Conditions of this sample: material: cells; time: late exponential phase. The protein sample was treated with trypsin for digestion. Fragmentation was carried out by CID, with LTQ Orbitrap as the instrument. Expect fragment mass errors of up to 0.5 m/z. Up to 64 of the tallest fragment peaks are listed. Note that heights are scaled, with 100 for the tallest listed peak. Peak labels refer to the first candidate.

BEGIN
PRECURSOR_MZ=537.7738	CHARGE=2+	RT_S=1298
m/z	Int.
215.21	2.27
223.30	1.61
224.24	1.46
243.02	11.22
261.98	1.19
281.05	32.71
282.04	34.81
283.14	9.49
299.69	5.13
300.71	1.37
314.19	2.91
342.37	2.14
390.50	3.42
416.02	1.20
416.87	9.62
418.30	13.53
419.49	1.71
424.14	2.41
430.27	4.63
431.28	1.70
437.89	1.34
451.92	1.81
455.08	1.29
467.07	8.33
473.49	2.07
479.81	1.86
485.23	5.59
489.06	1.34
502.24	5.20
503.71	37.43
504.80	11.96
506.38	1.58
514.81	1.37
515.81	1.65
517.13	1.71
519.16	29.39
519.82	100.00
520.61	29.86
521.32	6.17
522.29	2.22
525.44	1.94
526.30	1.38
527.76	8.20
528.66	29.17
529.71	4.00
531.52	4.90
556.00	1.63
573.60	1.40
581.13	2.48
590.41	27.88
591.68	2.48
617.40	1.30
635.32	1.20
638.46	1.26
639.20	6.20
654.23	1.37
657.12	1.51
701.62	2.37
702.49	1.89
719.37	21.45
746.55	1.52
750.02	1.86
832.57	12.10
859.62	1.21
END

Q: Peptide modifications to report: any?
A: No, none to report.

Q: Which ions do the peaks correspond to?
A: 418.30 [y3+ +ENR], 519.16 [y4+ +T], 590.41 [y5+ +A], 719.37 [y6+ +E], 832.57 [y7+ +L], 416.87 [y7++], 473.49 [y8++ +I], 243.02 [b2+ +EI], 485.23 [b4+ +LE], 502.24 [y4-NH3+], 215.21 [a2+], 528.66 [p-H2O++], 419.49 [y3+ isotope]

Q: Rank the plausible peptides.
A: EILEATENR
Reliability: firm, 99%
Close rivals: none found